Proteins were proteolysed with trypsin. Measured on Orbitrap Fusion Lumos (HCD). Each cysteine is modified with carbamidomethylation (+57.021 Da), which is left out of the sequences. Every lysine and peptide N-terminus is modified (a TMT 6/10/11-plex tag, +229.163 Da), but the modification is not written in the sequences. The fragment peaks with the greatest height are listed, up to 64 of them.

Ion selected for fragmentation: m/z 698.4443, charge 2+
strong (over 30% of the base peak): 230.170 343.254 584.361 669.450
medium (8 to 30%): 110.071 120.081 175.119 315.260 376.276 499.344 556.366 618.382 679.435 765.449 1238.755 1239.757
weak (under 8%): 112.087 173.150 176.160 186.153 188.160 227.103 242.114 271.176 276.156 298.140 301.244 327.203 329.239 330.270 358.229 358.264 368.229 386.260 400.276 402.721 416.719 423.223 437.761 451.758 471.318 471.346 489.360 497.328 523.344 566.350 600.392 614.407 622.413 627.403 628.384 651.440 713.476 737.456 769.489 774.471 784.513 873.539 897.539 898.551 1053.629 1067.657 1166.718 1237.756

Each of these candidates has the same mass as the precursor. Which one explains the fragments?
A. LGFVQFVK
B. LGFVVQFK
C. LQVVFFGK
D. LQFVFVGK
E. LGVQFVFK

E, i.e. LGVQFVFK. Per candidate, the matched b and y ions number 6 for A, 6 for B, 5 for C, 6 for D and 11 for E.

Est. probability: 0.99
Marked peaks:
120.08: F immonium
230.17: whole tag
315.26: a1
343.25: b1
358.26: y1-H2O
376.28: y1
400.28: b2
471.35: a3
499.34: b3
523.34: y2
622.41: y3
627.40: b4
774.47: b5
873.54: b6
897.54: y5
1053.63: y7